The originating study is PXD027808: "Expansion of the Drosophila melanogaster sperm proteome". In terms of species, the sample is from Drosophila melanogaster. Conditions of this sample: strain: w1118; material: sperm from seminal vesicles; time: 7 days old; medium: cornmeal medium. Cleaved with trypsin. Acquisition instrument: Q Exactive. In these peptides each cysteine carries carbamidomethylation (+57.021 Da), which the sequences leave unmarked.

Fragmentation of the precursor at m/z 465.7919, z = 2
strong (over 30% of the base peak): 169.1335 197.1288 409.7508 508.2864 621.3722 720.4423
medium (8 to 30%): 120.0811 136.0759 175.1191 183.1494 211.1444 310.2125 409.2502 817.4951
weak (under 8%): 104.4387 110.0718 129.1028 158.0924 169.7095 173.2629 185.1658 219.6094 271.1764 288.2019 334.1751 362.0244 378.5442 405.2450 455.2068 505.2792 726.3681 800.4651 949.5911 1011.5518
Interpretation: LPVIGYLR (prob. 99%)
Elemental formula: C45H75N11O10
Calculated mass: 929.5698 Da
Neutral mass: 929.569 Da
Peaks accounted for: 175.1191 y1, 288.2019 y2, 508.2864 y4, 621.3722 y5, 720.4423 y6, 817.4951 y7, 409.2502 y7^2, 211.1444 b2, 310.2125 b3, 158.0924 y1-17, 271.1764 y2-17, 800.4651 y7-17, 183.1494 a2, 169.1335 PV-28 internal, 197.1288 PV internal, 334.1751 IGY internal, 136.0759 imm. Y